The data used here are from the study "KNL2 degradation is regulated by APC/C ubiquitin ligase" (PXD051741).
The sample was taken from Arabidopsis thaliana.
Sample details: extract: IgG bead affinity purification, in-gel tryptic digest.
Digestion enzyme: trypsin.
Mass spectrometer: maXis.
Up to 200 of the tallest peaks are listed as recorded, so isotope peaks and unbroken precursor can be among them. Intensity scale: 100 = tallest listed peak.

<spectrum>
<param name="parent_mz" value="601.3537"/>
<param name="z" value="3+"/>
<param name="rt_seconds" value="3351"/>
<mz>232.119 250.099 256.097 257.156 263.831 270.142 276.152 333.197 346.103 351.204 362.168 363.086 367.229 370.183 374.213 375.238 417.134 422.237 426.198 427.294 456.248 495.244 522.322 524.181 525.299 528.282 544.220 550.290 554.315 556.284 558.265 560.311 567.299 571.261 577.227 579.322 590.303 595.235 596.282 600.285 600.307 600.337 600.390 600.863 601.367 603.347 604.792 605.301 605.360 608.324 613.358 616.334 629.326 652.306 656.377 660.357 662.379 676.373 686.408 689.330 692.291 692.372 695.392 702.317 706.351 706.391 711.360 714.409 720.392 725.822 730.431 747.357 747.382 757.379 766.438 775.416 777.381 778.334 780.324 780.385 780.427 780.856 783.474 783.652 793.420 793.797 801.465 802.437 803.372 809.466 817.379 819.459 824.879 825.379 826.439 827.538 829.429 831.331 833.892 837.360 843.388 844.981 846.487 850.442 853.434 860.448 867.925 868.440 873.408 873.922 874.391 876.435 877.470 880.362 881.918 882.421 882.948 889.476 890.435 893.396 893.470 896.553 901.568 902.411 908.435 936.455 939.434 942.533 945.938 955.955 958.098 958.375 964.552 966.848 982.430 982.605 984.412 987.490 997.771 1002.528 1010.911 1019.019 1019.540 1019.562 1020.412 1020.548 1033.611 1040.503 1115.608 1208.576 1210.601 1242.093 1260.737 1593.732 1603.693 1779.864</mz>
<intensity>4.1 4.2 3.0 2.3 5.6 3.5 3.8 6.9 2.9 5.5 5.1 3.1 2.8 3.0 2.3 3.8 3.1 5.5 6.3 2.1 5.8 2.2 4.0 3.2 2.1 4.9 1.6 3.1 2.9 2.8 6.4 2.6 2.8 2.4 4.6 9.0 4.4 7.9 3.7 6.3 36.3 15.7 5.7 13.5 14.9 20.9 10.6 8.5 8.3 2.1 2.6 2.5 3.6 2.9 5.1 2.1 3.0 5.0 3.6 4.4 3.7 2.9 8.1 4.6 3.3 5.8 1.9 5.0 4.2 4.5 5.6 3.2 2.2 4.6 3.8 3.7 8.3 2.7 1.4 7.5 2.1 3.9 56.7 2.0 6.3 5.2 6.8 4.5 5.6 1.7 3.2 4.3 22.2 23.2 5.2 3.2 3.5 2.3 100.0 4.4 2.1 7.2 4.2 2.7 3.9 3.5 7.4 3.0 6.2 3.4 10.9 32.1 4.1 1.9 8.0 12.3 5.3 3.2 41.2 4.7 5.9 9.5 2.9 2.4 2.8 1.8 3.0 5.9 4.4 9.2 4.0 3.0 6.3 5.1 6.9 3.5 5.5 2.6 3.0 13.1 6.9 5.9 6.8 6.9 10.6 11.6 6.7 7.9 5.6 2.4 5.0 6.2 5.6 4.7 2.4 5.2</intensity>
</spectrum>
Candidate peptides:
* LSVIENIHLPPTLLSR [very likely, 90%]
Modified residues: none
Chemical formula: C82H140N22O23
Mass error: -3.8 ppm
Explained intensity: 11%
Cleavages seen: 9 of 15
Annotation:
- y3 +LSR, 375.238
- y6 +PTL, 686.408
- y7 +P, 783.474
- y8 +L, 896.553
- y9 +H, 1033.611
- y11 +NI, 1260.737
- y12^2 +E, 695.392
- y14^2 +VI, 801.465
- y15^2 +S, 844.981
- b13^2, 714.409
- y7-NH3, 766.438
- b8-NH3, 889.476